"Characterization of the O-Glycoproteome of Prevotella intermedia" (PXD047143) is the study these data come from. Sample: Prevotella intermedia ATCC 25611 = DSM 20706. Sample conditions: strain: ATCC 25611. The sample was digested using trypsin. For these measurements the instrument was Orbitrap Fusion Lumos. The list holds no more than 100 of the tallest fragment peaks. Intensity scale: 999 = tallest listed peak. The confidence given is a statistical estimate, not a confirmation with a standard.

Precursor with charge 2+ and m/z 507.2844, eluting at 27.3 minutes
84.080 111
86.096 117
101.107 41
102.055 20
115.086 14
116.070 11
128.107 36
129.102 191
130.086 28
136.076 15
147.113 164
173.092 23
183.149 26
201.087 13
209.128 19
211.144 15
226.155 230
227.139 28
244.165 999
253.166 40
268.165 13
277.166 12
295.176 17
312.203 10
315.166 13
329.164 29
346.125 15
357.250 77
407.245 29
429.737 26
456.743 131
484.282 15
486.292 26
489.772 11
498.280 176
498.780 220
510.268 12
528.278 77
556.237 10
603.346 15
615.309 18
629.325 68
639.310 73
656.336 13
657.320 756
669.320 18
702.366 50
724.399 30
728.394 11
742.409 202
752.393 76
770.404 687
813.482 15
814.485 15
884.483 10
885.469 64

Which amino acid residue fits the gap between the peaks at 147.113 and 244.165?
Delta = 97.052; match: proline (P) (residue mass 97.053).

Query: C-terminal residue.
K (lysine).

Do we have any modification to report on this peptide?
Yes; acetylation on the N-terminus.

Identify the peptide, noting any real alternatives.
[Acetyl]-LRSEELPK
P(correct): 90%

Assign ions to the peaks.
84.08 immonium K-NH3 | 86.10 immonium L/I | 101.11 immonium K | 102.06 immonium E | 128.11 a1 | 129.10 y1-H2O | 130.09 y1-NH3 | 147.11 y1 | 183.15 internal-LP-CO | 211.14 internal-LP | 226.16 y2-H2O | 227.14 y2-NH3 | 244.17 y2 | 295.18 b2-NH3 | 312.20 b2 | 329.16 b5^2+ | 346.13 internal-SEE | 357.25 y3 | 429.74 y7^2+ | 486.29 y4 | 498.28 precursor-H2O^2+ | 498.78 precursor-H2O^2+ isotope | 510.27 b4-H2O | 528.28 b4 | 629.33 a5 | 639.31 b5-H2O | 657.32 b5 | 702.37 y6 | 742.41 a6 | 752.39 b6-H2O | 770.40 b6